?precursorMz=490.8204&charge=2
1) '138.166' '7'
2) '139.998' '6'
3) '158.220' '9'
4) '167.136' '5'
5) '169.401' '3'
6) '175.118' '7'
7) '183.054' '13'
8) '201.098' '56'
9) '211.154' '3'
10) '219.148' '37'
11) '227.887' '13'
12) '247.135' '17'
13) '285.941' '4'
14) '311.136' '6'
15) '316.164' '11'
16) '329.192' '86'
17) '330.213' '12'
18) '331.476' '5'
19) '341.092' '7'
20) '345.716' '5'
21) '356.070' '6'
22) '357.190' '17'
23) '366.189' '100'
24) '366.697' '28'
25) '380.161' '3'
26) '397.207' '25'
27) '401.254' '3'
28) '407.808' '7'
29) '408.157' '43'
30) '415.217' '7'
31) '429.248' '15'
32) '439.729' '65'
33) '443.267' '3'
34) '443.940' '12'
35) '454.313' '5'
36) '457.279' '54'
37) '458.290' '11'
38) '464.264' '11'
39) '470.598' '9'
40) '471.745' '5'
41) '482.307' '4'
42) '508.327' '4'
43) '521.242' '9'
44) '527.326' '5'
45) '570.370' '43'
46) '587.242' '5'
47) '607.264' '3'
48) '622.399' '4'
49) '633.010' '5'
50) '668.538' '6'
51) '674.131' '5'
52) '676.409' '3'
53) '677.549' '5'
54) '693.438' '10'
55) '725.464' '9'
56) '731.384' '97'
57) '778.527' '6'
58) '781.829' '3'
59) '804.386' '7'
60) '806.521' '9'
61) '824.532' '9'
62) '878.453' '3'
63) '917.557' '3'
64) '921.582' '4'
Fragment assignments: 219.15: b4-NH3 2+, 693.44: b7, 824.53: y8, 725.46: y7, 806.52: b8, 175.12: y1, 778.53: a8, 454.31: b4, 527.33: y5, 622.40: b6, 482.31: precursor-NH3 2+, 676.41: b7-NH3
Candidate: RVVVPAALR (high, 90%)
Molecular formula: C44H81N15O10 | Theoretical neutral mass: 979.6291 Da | Error: -2.9 ppm | From protein: Large ribosomal subunit protein uL13 (RpL13A, Q5UAS5) | Position in protein: 119-127 | Organism: Bombyx mori | Residues the ladder does not order: P5-A6

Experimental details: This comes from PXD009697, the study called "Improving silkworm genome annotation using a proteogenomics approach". The sample under study is from Bombyx mori. Proteins were proteolysed with trypsin. Run on LTQ Orbitrap.